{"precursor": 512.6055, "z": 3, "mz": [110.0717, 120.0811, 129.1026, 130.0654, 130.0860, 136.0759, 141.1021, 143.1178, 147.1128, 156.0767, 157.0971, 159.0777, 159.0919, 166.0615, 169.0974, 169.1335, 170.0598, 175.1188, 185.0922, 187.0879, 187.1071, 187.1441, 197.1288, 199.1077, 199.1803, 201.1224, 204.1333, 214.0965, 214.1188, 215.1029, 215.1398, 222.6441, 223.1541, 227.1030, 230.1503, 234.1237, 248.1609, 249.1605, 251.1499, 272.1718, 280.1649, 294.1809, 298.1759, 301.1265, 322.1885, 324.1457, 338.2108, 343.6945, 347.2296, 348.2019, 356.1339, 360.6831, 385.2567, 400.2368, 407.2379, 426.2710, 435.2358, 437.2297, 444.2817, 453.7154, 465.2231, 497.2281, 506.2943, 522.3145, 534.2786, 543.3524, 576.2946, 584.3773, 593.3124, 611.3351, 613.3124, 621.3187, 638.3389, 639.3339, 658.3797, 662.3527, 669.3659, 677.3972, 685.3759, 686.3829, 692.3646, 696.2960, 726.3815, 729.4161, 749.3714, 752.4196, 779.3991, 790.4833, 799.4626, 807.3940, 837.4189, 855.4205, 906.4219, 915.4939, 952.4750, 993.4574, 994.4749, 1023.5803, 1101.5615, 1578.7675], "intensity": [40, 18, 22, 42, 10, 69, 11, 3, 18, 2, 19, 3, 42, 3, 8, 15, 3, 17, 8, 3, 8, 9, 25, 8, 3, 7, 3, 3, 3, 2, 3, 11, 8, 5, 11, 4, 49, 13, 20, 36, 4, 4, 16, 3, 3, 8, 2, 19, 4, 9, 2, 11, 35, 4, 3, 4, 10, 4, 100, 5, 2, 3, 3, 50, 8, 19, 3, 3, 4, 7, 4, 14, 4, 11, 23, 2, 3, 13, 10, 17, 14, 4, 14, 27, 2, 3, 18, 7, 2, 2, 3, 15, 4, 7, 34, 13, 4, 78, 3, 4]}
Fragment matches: 110.0717 imm(H), 129.1026 y1-H2O, 130.0860 y1-NH3, 147.1128 y1, 157.0971 a2, 159.0919 imm(W), 185.0922 b2, 222.6441 y4^2, 230.1503 y2-H2O, 248.1609 y2, 280.1649 b3-H2O, 298.1759 b3, 347.2296 y3, 348.2019 int(PLH), 407.2379 a4, 426.2710 y4-H2O, 435.2358 b4, 437.2297 int(LHW), 444.2817 y4, 497.2281 b8^2, 534.2786 int(PLHW), 543.3524 y5, 621.3187 b5, 658.3797 y6, 729.4161 y7, 779.3991 a6, 807.3940 b6, 915.4939 y8, 993.4574 b8
Potential peptides:
#1 SPLHWWADVPVTK, 99%
Mods: none
Calculated mass: 1534.7932 Da
Precursor mass error: +0.9 ppm
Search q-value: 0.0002
Order taken from the database: S1-P2

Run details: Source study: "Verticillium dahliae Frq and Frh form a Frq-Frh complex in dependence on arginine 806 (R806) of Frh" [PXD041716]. Source species: Verticillium dahliae JR2. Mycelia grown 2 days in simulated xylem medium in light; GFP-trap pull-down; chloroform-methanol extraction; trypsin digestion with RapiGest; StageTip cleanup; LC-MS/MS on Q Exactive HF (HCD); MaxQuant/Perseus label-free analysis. Conditions of this sample: strain: JR2; material: mycelium; medium: simulated xylem medium; time: 2 days; extract: GFP pull-down eluate. The proteins were cleaved with trypsin. Instrument = Q Exactive HF. These are deconvoluted peaks, so an ion of higher charge, the precursor included, can appear at its 1+ m/z.